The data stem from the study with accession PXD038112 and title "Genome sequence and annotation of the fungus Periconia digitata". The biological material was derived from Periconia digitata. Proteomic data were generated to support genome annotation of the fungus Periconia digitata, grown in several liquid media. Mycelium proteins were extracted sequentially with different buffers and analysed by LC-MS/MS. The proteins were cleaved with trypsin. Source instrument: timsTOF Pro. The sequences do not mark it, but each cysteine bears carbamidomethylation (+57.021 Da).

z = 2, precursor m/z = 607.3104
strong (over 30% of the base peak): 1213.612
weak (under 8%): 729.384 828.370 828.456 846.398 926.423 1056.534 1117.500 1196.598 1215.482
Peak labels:
- y(7), 729.384
- y(8), 828.456
- b(9), 926.423
Peptide: RNDVPSAGEIR
Reliability: good, 90%
Cleavages seen: 3 of 10 | From protein: NADH dehydrogenase [ubiquinone] iron-sulfur protein 5 (PDIGIT_LOCUS6102, A0A9W4XPW6) | Protein's organism: Periconia digitata | Neutral mass: 1212.606 Da | Residues the ladder does not order: R1-D3, P5-E9, I10-R11